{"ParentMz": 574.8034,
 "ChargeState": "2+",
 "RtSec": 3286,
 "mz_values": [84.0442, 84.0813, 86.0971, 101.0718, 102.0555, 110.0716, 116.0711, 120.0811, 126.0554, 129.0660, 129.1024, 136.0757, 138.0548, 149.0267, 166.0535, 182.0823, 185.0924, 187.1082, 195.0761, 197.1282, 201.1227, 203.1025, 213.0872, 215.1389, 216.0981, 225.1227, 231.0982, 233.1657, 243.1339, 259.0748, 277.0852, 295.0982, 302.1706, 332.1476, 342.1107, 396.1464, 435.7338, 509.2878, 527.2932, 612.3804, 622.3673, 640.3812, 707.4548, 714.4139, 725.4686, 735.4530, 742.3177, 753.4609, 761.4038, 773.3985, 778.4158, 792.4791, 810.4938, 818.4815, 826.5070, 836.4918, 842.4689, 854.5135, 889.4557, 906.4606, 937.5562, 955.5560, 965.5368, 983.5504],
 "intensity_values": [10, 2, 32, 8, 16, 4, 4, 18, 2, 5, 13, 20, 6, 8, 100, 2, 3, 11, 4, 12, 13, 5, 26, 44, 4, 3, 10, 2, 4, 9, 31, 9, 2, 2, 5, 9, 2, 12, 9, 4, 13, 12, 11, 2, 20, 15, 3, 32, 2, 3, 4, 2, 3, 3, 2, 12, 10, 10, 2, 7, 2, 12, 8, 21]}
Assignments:
166.0535 → y1
295.0982 → y2
396.1464 → y3
778.4158 → y6
906.4606 → y7
243.1339 → b2
527.2932 → b4
640.3812 → b5
753.4609 → b6
854.5135 → b7
983.5504 → b8
231.0982 → y2-CH4SO
277.0852 → y2-H2O
332.1476 → y3-CH4SO
714.4139 → y6-CH4SO
842.4689 → y7-CH4SO
889.4557 → y7-NH3
225.1227 → b2-H2O
509.2878 → b4-H2O
622.3673 → b5-H2O
735.4530 → b6-H2O
836.4918 → b7-H2O
965.5368 → b8-H2O
102.0555 → a1
215.1389 → a2
612.3804 → a5
725.4686 → a6
955.5560 → a8
84.0442 → imm. E-H2O
86.0971 → imm. L/I
101.0718 → imm. Q
Sequence: EIQRLITEM[+15.9949]
Chance of being right: 0.99
Mods: oxidation on M9
Calculated mass: 1147.5907 Da
Error: +1.3 ppm
Explained intensity: 69%
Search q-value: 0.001
From protein: Coiled-coil domain-containing protein 14 (CCDC14, Q49A88)
Residues: 452-460
Protein's organism: Homo sapiens
Order taken from the database: E1-I2

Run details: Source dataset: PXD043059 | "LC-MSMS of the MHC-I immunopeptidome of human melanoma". Biological source: Homo sapiens. Experimental condition: extract: MHC class I immunoprecipitated peptides. The peptides were not produced by a protease digestion step. For these measurements the instrument was orbitrap.